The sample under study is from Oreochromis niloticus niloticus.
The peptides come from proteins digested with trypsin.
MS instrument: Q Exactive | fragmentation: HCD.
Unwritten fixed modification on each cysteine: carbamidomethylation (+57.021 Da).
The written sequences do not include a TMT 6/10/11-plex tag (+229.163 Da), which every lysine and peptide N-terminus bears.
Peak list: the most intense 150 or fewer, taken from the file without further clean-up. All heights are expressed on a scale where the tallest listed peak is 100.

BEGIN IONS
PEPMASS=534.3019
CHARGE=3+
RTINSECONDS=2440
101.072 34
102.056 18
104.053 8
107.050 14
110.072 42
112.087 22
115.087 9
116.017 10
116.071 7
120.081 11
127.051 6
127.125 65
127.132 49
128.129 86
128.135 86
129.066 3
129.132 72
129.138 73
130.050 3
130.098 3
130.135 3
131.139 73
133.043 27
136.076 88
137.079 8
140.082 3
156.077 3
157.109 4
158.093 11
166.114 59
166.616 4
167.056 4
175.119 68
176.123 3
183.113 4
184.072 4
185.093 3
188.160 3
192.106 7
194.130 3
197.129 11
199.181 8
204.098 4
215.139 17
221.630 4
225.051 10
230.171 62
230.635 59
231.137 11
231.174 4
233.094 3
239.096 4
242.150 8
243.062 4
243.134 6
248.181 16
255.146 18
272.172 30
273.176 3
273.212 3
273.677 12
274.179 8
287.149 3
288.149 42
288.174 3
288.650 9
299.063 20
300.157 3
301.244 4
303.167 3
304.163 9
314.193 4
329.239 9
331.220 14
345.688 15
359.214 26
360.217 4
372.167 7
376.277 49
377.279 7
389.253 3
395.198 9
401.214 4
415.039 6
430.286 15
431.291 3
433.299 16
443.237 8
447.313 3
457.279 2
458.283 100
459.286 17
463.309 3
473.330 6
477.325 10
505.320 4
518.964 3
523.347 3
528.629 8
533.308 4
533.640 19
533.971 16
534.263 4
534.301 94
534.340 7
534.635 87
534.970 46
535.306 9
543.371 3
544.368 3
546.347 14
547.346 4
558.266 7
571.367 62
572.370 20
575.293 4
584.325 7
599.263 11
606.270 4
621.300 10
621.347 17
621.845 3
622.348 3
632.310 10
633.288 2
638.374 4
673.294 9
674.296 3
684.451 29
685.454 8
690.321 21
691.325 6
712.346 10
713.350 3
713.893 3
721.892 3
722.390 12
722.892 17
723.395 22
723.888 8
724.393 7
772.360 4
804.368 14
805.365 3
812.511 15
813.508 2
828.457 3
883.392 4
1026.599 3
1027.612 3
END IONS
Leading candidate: EVILQVDDERR
Probability: 99%
Calculated monoisotopic mass: 1599.8783 Da
Precursor error: +3.5 ppm
Bond coverage: 10 of 10
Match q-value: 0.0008
Protein match: Myosin-9 (MYH9, A0A669EBV6)
Position in protein: 1857-1867
Taxon: Oreochromis niloticus
Observed mass: 1599.884 Da
Order not fixed by the main ion series: none
Labelled peaks: b(2) at 458.283; p^3+ at 534.301; p^3+ iso1 at 534.635; reporter at 128.135; reporter at 128.129; reporter at 131.139; reporter at 129.138; reporter at 129.132; y(1) at 175.119; reporter at 127.125; tag ion at 230.171; b(3) at 571.367; y(2)^2+ at 166.114; y(3)^2+ at 230.635; reporter at 127.132; p^3+ iso2 at 534.970; y(4)^2+ at 288.149; Q immonium at 101.072; b(4) at 684.451; b(1) at 359.214; R-17 immonium at 112.087; y(5) at 690.321; b(3) iso1 at 572.370; E immonium at 102.056; b(2) iso1 at 459.286; a(2) at 430.286; b(5) at 812.511; y(2) at 331.220; y(3)^2+ iso1 at 231.137; y(1)-17 at 158.093; y(4)^2+ iso1 at 288.650; y(5)-17 at 673.294; y(6)^2+ at 395.198; p^3+ iso3 at 535.306; p-17^3+ at 528.629; y(3)-17 at 443.237; b(4) iso1 at 685.454; y(4)-17 at 558.266; y(5) iso1 at 691.325; tag ion iso1 at 231.174; b(1) iso1 at 360.217; y(3)-18^2+ at 221.630; y(1)-18 at 157.109; y(6)-17 at 772.360; y(2)^2+ iso1 at 166.616; y(4) at 575.293; y(2)-17 at 314.193; b(10)^2+ at 713.893; b(7) at 1026.599; reporter at 130.135; y(1) iso1 at 176.123; y(5)-17 iso1 at 674.296; a(3) at 543.371; a(2) iso1 at 431.291; b(5) iso1 at 813.508